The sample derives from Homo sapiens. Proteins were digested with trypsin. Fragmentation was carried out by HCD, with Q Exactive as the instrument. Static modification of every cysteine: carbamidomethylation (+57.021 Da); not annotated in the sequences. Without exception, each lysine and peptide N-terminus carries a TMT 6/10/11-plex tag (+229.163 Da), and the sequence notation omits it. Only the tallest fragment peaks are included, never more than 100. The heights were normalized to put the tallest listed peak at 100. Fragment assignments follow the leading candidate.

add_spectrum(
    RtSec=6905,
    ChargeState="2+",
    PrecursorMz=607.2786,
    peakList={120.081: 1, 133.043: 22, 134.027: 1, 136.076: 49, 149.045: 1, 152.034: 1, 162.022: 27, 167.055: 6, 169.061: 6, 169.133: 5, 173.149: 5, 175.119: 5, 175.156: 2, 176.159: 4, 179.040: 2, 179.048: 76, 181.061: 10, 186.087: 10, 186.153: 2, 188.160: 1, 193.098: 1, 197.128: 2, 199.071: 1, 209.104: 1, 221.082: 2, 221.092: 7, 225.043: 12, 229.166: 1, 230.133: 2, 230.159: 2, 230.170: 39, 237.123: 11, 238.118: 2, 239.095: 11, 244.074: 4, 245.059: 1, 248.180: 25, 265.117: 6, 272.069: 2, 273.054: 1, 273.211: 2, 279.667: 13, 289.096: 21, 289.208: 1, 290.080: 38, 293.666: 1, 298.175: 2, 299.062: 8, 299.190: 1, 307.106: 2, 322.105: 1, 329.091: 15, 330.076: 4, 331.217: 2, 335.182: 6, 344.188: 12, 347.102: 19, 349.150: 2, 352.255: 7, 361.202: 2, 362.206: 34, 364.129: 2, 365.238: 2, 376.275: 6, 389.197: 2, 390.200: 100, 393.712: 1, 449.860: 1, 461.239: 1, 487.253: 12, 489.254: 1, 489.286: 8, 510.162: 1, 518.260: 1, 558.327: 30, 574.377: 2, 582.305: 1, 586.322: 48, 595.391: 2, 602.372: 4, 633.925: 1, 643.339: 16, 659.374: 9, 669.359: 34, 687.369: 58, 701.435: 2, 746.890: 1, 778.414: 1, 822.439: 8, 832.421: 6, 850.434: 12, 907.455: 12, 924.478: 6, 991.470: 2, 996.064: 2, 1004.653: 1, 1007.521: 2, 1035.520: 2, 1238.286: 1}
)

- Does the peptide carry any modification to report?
  No, there is none to report.

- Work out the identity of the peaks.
  179.048: y1, 307.106: y2, 364.129: y3, 390.200: b1, 487.253: b2, 586.322: b3, 687.369: b4, 850.434: b5, 907.455: b6, 1035.520: b7, 289.096: y2-18, 290.080: y2-17, 347.102: y3-17, 510.162: y4-17, 669.359: b4-18, 832.421: b5-18, 362.206: a1, 558.327: a3, 659.374: a4, 822.439: a5, 1007.521: a7, 169.133: internal PV-28, 186.087: internal GQ, 193.098: internal YG-28, 197.128: internal PV, 221.092: internal YG, 237.123: internal TY-28, 265.117: internal TY, 298.175: internal PVT, 349.150: internal YGQ, 461.239: internal PVTY, 518.260: internal PVTYG, 133.043: imm(C(cam)), 136.076: imm(Y), 230.170: intact tag

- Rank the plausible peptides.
  CPVTYGQC 99%